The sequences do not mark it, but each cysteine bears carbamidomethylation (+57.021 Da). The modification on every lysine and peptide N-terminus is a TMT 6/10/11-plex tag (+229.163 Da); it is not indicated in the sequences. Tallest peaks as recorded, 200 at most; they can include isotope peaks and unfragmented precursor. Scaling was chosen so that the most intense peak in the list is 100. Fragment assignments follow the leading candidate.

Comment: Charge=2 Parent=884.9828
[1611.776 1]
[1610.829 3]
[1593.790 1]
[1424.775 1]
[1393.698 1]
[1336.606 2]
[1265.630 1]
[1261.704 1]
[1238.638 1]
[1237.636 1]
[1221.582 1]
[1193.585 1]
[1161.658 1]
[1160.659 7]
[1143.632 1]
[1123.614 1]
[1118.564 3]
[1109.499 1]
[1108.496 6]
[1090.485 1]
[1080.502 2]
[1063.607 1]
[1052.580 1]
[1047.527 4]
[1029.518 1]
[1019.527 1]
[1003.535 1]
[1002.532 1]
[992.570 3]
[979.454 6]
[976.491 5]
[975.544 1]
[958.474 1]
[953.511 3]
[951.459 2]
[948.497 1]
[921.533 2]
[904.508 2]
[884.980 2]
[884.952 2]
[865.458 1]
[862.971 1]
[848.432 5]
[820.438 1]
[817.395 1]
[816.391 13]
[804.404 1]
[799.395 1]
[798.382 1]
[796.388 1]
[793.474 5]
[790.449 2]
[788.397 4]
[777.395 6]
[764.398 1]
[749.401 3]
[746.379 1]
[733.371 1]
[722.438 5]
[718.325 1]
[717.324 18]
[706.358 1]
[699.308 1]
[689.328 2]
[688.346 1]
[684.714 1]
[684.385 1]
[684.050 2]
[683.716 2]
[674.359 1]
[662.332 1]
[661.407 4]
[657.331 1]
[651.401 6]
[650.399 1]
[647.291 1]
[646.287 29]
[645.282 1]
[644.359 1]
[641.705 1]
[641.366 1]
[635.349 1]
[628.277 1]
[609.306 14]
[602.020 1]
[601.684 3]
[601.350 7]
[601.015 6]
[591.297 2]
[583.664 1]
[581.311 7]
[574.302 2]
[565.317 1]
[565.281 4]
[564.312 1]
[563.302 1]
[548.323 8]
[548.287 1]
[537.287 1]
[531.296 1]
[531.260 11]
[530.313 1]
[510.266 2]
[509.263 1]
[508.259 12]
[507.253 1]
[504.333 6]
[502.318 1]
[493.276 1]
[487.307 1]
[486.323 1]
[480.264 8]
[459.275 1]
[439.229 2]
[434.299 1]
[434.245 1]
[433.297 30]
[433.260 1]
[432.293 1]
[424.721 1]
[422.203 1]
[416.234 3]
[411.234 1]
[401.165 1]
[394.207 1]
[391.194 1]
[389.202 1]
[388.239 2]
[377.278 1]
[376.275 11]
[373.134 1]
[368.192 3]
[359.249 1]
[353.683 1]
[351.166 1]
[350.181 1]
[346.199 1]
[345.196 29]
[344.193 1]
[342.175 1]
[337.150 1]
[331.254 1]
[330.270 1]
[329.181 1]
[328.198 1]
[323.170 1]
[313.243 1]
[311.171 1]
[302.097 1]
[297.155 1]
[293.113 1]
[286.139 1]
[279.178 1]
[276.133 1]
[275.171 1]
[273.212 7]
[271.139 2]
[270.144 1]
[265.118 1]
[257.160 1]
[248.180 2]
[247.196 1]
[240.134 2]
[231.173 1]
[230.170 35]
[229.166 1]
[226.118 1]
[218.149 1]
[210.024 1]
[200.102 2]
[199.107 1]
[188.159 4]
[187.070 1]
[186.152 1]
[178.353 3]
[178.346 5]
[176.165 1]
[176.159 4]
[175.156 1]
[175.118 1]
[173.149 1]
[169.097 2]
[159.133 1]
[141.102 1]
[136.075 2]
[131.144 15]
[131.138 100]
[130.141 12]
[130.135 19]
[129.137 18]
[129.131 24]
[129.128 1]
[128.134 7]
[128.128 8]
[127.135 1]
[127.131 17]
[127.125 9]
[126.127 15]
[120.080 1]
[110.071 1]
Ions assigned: no assignments
Candidates: none found

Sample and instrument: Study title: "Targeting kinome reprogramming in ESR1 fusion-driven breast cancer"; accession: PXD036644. Species in the dataset: Homo sapiens and Mus musculus. Sample conditions: material: patient-derived xenograft tumor; clinical group: ER-positive breast cancer; fraction: 04. Protease for the digest: trypsin. Instrument: LTQ Orbitrap, HCD.